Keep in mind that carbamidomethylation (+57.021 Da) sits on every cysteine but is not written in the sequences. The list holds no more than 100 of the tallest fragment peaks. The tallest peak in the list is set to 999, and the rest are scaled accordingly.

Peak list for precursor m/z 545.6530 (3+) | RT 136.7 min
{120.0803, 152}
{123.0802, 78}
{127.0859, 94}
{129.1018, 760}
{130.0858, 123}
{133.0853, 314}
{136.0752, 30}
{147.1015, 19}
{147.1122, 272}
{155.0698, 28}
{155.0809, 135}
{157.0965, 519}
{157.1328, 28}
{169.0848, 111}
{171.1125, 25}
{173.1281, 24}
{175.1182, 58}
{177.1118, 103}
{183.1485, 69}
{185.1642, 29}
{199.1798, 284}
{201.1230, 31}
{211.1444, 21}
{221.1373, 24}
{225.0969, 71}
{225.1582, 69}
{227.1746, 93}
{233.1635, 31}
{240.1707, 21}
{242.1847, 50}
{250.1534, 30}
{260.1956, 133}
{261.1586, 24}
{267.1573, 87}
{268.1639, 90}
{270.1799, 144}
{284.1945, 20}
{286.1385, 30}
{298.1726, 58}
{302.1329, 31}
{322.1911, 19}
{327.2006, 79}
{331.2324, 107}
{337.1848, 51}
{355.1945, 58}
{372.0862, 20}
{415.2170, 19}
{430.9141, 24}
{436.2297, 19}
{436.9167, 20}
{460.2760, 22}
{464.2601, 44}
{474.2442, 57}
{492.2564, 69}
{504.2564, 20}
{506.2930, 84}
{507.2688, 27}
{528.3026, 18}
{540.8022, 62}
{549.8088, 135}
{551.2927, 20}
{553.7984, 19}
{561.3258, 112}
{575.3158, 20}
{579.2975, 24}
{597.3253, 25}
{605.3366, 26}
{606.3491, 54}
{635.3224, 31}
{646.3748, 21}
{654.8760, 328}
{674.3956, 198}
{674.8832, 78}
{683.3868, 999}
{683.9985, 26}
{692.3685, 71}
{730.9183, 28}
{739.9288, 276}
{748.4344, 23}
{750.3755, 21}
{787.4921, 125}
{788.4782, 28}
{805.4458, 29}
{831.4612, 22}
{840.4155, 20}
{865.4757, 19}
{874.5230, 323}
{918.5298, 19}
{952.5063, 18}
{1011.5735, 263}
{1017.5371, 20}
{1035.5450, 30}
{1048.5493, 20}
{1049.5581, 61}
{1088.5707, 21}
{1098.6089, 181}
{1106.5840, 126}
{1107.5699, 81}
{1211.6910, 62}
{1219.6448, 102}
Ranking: {"[+43.0058]-LIGPLSHSILTEAIK": 0.99}
Formula: C74H127N19O22; Theoretical neutral mass: 1633.9403 Da; Precursor error: -1.9 ppm; Bonds covered: 13 of 14; Protein: Ribonucleases P/MRP protein subunit POP1 (POP1, Q99575); Protein positions: 434-448; Residues whose order the peaks leave open: none
Interpreted peaks: y13^2 683.3868 | a1 129.1018 | b1 157.0965 | y12^2 654.8760 | y8 874.5230 | IL-CO internal 199.1798 | y14^2 739.9288 | y1 147.1122 | y9 1011.5735 | y10 1098.6089 | b2 270.1799 | GP internal 155.0809 | y10^2 549.8088 | y2 260.1956 | y7 787.4921 | y1-NH3 130.0858 | y5 561.3258 | y3 331.2324 | GP-CO internal 127.0859 | IL internal 227.1746 | IGP internal 268.1639 | y9^2 506.2930 | b3 327.2006 | SH internal 225.0969 | PL-CO internal 183.1485 | y10-H2O^2 540.8022 | y11 1211.6910 | PLS internal 298.1726 | GPLS internal 355.1945 | y11^2 606.3491 | a2 242.1847 | LS internal 201.1230 | TEA internal 302.1329 | y14-H2O^2 730.9183 | IG internal 171.1125 | LS-CO internal 173.1281 | y4 460.2760 | PL internal 211.1444 | y12^3 436.9167 | LTEA internal 415.2170

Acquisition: The sample derives from Homo sapiens. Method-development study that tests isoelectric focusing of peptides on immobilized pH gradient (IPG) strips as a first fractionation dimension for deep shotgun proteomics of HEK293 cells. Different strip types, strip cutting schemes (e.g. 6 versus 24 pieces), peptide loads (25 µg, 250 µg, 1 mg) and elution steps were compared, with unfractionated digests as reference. The proteins had been digested by trypsin. MS/MS fragmentation: HCD.